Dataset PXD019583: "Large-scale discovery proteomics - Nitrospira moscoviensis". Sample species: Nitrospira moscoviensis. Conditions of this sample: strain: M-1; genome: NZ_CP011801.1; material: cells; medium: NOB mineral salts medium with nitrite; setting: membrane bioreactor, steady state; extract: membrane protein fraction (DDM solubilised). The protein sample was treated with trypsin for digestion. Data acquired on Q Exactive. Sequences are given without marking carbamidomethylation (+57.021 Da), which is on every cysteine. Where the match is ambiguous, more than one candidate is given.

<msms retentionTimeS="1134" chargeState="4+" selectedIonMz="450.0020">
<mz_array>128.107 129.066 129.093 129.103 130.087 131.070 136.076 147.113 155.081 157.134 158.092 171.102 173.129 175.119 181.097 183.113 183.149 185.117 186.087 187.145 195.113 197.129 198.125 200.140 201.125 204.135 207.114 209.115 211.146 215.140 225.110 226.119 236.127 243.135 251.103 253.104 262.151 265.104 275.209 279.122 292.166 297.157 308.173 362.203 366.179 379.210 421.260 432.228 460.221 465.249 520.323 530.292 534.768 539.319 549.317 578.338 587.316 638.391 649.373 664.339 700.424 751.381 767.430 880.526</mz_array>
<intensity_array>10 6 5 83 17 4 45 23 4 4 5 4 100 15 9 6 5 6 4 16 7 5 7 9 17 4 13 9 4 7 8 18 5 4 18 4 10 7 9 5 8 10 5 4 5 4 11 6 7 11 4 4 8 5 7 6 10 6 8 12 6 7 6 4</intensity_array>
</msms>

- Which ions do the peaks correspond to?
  [(147.113, "y1+ +K"), (275.209, "y2+ +K"), (539.319, "y4+ +TY"), (638.391, "y5+ +V"), (767.430, "y6+ +E"), (880.526, "y7+ +L"), (201.125, "b2+ +TV"), (129.103, "y1-H2O+"), (130.087, "y1-NH3+"), (183.113, "b2-H2O+"), (173.129, "a2+"), (297.157, "internal-PQA"), (460.221, "internal-PQAY"), (136.076, "imm Y")]

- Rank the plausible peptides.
  TVPQAYKELEVTYKK
Confidence: firm

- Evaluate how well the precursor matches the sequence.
  The calculated m/z comes out at 450.0003, for an error of +3.8 ppm.

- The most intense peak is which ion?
  It is a2+ at m/z 173.129: the first 2 residues (TV), charge 1+, minus CO.

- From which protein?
  Pyruvate, phosphate dikinase (ppdK, A0A0K2GF53), residues 301 to 315.